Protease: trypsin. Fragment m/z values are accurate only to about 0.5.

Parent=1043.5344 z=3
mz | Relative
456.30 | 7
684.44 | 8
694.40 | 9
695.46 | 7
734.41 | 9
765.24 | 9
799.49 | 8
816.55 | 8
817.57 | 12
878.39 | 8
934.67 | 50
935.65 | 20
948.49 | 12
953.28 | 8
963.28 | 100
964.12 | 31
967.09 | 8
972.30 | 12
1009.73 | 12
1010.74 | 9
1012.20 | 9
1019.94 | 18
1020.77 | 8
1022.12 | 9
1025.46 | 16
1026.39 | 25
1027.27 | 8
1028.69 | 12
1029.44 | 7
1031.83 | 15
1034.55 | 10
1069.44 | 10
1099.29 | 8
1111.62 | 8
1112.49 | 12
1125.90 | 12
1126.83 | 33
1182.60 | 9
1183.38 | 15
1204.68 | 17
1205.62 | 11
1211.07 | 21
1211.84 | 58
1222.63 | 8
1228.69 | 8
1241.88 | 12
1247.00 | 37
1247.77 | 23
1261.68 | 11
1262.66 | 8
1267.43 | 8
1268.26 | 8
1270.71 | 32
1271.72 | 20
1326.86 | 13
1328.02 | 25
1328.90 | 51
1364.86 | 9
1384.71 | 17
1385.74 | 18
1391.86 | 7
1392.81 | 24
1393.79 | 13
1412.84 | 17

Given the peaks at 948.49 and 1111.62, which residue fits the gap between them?
A residue mass of 163.06, that of tyrosine (Y), matches the observed gap of 163.13.

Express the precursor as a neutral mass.
3127.581 Da, calculated as (m/z − 1.00728) × 3.

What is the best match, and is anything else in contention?
DVTSAYAGINVIGPHAPQLLYDVSGINTSR (99%)

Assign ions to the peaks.
734.41: y7
948.49: y9
1111.62: y10
817.57: y15++
934.67: y17++
963.28: y18++
1019.94: y19++
1069.44: y20++
1182.60: y22++
1211.07: y23++
1247.00: y24++
972.30: y28+++
765.24: b8
878.39: b9
1204.68: b12
1261.68: b13
953.28: b19++
1009.73: b20++
1241.88: b24++
1326.86: b26++
816.55: y8-NH3
456.30: b5-H2O
1205.62: b12 isotope
1262.66: b13 isotope

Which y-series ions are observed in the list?
y7, y9, y10, y15, y17, y18, y19, y20, y22, y23, y24 and y28.